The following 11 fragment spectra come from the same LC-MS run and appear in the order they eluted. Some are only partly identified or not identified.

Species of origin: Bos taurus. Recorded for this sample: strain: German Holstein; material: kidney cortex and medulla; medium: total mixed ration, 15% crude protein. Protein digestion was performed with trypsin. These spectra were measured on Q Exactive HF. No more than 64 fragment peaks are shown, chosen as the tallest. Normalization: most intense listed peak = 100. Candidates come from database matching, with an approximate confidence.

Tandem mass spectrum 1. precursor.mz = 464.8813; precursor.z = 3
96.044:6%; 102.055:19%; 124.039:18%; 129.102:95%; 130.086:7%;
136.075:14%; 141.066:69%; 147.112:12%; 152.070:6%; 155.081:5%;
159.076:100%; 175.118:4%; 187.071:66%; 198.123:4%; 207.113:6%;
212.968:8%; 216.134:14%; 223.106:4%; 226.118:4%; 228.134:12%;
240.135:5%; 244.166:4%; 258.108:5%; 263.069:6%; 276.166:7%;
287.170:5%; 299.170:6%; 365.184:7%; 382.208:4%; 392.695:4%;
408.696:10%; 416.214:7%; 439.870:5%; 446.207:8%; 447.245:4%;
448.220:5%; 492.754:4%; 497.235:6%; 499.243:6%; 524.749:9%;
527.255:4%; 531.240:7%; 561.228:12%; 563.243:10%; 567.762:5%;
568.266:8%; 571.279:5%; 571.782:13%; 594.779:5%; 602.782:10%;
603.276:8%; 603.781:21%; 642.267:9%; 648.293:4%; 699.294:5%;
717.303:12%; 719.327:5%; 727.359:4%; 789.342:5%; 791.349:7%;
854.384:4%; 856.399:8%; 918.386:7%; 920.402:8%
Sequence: GEASKEDIDT[-18.0106]AM[+15.9949]K, probability 80%; alternatively GEASKEDID[-18.0106]TAM[+15.9949]K, probability 10%
Labelled peaks under the best match: a2 159.076; y1-H2O 129.102; b2 187.071; y11++ 603.781; immonium E 102.055; y11-CH4SO++ 571.782; y1 147.112; b7 717.303; y5 563.243; y9++ 524.749; y10++ 568.266; y8 920.402; y8-CH4SO 856.399; y1-NH3 130.086; y3 365.184; internal-EASK 416.214; y7 791.349; y4 448.220; b3 258.108; y11-H2O++ 594.779; internal-ASK 287.170; b7-H2O 699.294; y7-CH4SO 727.359; y9-CH4SO++ 492.754

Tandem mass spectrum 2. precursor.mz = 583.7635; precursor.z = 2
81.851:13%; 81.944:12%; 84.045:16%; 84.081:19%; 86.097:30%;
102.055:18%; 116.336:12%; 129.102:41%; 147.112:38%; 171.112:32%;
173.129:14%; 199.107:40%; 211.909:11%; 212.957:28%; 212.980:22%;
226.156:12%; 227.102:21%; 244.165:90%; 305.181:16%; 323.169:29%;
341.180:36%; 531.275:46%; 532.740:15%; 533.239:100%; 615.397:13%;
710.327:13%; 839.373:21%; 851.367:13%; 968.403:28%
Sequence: unknown

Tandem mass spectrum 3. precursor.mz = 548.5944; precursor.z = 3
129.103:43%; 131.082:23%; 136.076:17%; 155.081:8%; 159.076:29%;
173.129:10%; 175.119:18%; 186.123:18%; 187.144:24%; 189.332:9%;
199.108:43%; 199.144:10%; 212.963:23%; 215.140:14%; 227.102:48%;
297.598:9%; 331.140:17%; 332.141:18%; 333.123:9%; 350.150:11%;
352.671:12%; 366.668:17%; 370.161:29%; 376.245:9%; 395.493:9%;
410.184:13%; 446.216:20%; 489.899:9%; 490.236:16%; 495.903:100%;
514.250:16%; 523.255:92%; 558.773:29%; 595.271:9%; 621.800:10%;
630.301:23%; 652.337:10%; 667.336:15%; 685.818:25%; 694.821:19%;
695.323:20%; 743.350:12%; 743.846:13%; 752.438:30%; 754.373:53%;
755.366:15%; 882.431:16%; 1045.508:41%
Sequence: ASPEE[+14.0157]APGHSYESLR, probability 85%
Elemental formula: C70H106N20O26
Mass error: +1.6 ppm
Explained intensity: 65%
Bonds covered: 9 of 14
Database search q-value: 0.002
Labelled peaks: y13+++ 495.903; y9++ 523.255; y6 754.373; internal-PE 227.102; internal-PE-CO 199.108; y9 1045.508; b2 159.076; y10++ 558.773; internal-PEE[+14.0157] 370.161; y12-H2O++ 685.818; y11++ 630.301; a2 131.082; y12++ isotope 695.323; y7++ 446.216; y12++ 694.821; y1 175.119; immonium Y 136.076; y9-H2O++ 514.250; y5 667.336; y13++ isotope 743.846; y13++ 743.350; internal-PEE[+14.0157]APG 595.271; internal-PG 155.081

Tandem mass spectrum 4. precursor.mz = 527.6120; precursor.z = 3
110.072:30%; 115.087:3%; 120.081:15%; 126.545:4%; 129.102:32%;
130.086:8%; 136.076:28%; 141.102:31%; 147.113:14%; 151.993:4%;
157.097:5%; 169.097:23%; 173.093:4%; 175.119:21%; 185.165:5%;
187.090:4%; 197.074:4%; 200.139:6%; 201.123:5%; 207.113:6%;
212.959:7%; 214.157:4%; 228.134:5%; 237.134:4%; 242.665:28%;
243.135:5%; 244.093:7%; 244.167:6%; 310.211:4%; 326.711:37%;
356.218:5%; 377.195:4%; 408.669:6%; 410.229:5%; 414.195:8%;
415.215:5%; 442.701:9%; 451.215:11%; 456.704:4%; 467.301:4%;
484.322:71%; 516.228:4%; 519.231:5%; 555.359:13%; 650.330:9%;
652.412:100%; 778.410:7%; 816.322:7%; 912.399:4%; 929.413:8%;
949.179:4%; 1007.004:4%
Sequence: C[+47.9847]KVHNEGLPAPIVR, probability 35%
Labelled peaks: y6 652.412; y4 484.322; y6++ 326.711; internal-PA-CO 141.102; immonium H 110.072; y4++ 242.665; internal-PA 169.097; y1 175.119; y5 555.359; b8 929.413; internal-NEGL 414.195; internal-NE 244.093; b7 816.322; b7++ 408.669; internal-VH 237.134; y4-NH3 467.301; b4 516.228; internal-PIV 310.211

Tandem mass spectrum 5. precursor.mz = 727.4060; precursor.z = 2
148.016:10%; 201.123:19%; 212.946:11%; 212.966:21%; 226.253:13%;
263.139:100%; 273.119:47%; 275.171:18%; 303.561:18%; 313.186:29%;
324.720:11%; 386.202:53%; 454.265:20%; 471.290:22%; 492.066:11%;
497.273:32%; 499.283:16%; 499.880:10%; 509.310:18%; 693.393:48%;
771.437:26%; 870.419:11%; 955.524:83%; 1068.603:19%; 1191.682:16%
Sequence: LSGQLPSPSKPVPF, probability 90%
Elemental formula: C68H108N16O19
Mass error: -0.2 ppm
Explained intensity: 70%
Bonds covered: 5 of 13
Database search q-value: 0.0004
Labelled peaks: y2 263.139; y9 955.524; b4 386.202; internal-SGQ 273.119; internal-PSPSK 497.273; internal-PSK 313.186; y7 771.437; a5 471.290; y10 1068.603; b2 201.123; internal-PSKPV 509.310; b5 499.283; b12 1191.682

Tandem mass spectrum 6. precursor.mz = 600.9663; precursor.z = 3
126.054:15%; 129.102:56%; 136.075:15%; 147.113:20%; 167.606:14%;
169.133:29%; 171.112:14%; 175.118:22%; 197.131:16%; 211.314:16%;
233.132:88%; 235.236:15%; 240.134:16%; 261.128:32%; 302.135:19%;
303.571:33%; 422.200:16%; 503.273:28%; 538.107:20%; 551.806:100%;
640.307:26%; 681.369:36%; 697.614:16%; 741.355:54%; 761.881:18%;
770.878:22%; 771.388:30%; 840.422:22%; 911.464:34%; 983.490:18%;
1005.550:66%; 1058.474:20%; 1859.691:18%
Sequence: M[+15.9949]LTAEEKAAVTAFW[+31.9898]GK, probability 40%
Labelled peaks: a2 233.132; y1-H2O 129.102; y6 741.355; y8 911.464; b2 261.128; y5 640.307; y7 840.422; y14++ 770.878; y1 147.113; internal-TAE 302.135; y14-H2O++ 761.881; y3 422.200

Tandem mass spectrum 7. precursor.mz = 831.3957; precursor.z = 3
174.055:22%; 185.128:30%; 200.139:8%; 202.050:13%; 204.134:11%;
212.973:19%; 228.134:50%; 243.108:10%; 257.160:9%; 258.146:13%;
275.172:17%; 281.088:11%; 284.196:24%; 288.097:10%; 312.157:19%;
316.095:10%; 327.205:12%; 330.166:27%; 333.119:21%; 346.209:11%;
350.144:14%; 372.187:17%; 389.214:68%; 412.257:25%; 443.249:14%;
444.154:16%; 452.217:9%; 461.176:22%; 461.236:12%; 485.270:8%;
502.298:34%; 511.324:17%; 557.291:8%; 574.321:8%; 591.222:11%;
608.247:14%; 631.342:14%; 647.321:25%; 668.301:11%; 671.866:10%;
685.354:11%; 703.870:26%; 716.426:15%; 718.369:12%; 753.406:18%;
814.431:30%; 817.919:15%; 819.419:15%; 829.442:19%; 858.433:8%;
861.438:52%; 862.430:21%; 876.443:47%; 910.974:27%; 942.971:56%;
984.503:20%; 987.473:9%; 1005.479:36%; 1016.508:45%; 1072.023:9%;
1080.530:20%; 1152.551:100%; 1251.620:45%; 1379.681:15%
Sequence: W[+31.9898]NQFYSEVLGRPTTLSETM[+15.9949]GK, probability 90%
Elemental formula: C109H166N28O37S
Mass error: -1.5 ppm
Explained intensity: 37%
Bonds covered: 12 of 20
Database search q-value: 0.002
Labelled peaks: y17++ 942.971; y16++ 861.438; y18++ 1016.508; y17-CH4SO++ 910.974; internal-LSE 330.166; y13++ 703.870; y12++ 647.321; b3 461.176; b2 333.119; y10 1080.530; y18-CH4SO++ 984.503; y16-CH4SO++ 829.442; internal-LSE-H2O 312.157; y14++ 753.406; b3-NH3 444.154; y15++ 817.919; b4 608.247; y6 668.301; b4-NH3 591.222; y2 204.134; b2-NH3 316.095; y13-CH4SO++ 671.866; y19-NH3++ 1072.023; y4 452.217

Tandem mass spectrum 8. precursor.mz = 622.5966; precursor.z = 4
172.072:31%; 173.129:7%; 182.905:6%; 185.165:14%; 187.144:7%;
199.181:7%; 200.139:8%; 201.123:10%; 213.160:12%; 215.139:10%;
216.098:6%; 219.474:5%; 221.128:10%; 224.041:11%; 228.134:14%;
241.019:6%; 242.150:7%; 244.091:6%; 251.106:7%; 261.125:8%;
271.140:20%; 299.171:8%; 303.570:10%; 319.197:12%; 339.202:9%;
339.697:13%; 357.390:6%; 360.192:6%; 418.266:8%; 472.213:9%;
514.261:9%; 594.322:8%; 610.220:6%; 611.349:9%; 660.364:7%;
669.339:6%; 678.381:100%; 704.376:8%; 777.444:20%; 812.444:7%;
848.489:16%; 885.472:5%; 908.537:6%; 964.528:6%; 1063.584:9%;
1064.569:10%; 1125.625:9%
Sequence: GNVINISSLVGAIGQSQAVPYVATK as its M+1 isotope, probability 90%
Elemental formula: C110H184N30O35
Explained intensity: 66%
Bonds covered: 10 of 24
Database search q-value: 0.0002
Labelled peaks: y6 678.381; b2 172.072; b3 271.140; y7 777.444; y8 848.489; internal-VI-CO 185.165; internal-IN 228.134; y6++ 339.697; internal-VI 213.160; y3 319.197; y4-NH3++ 201.123; b12 1125.625; b6 611.349; y10 1063.584; b6-NH3 594.322; internal-IN-CO 200.139; internal-PY 261.125; y4 418.266; internal-IGQ 299.171; y6-H2O 660.364; internal-GAI 242.150; internal-VPY 360.192; internal-QS 216.098

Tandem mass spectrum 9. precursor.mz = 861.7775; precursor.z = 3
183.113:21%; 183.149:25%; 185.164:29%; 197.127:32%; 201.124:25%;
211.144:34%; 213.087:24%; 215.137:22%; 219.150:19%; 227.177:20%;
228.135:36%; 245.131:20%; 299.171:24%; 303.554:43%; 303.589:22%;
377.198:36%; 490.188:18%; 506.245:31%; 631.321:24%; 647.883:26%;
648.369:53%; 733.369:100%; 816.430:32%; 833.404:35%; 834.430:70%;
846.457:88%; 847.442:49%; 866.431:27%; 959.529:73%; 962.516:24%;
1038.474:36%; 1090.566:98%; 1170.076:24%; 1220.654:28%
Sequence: VGSPPPEGLPGFNSGVMLLNLEAMR as its M+1 isotope, probability 90%
Elemental formula: C114H184N30O34S2
Explained intensity: 56%
Bonds covered: 8 of 24
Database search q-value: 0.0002
Labelled peaks: y6 733.369; y9 1090.566; y7 846.457; y8 959.529; b9 834.430; y3 377.198; internal-LN 228.135; internal-LP 211.144; b9-H2O 816.430; y4 506.245; y16-NH3++ 866.431; internal-LP-CO 183.149; y22++ 1170.076; internal-ML 245.131; internal-LL 227.177

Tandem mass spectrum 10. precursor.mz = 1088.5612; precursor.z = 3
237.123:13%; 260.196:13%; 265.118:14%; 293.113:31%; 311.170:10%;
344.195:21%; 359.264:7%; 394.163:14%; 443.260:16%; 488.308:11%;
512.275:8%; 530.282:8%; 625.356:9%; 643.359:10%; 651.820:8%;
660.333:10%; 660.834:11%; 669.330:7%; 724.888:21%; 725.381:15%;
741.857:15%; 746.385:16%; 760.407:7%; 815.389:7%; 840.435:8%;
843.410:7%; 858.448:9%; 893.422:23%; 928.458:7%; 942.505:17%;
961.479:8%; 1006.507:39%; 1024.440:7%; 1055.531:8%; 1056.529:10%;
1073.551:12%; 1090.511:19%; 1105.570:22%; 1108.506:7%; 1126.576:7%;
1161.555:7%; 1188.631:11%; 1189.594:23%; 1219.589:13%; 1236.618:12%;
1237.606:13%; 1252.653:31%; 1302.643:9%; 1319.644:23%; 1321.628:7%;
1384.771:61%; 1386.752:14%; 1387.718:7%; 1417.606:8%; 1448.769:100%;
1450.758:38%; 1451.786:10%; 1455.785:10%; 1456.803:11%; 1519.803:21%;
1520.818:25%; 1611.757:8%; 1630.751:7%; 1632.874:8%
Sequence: IVTESLNTSQYTYEIAPVFVLM[+15.9949]EEEVLK as its M+2 isotope, probability 99%
Elemental formula: C148H233N31O49S
Explained intensity: 67%
Bonds covered: 16 of 27
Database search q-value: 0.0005
Labelled peaks: y12 1448.769; y12-CH4SO 1384.771; y8 1006.507; y10 1252.653; internal-YE 293.113; y13 isotope 1520.818; b12-H2O 1319.644; y7 893.422; y9 1105.570; y13 1519.803; y12++ 724.888; internal-PVF 344.195; y8-CH4SO 942.505; y6 746.385; internal-YT 265.118; internal-TYE 394.163; b11-NH3 1219.589; internal-YT-CO 237.123; y2 260.196; b11 1236.618; b10 1073.551; y4 488.308; b6 643.359; b10-NH3 1056.529; b8 858.448; b6-H2O 625.356; b8-H2O 840.435; b10-H2O 1055.531; b5-H2O 512.275; b14-H2O 1611.757; b5 530.282; y14 1632.874; b9-NH3 928.458; y3 359.264; y13++ 760.407

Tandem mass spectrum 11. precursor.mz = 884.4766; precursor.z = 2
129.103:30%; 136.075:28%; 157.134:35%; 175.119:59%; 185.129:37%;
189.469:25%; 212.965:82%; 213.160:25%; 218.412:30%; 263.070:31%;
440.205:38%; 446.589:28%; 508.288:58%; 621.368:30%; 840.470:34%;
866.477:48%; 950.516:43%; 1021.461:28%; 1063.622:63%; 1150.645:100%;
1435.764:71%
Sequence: ALM[+15.9949]DGLSLESLLSFVR as its M+1 isotope, probability 99%
Elemental formula: C78H131N19O25S
Explained intensity: 57%
Bonds covered: 8 of 15
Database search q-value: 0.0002
Labelled peaks: y10 1150.645; y13 1435.764; y9 1063.622; y1 175.119; y4 508.288; y8 950.516; b2 185.129; a2 157.134; internal-M[+15.9949]D 263.070; y5 621.368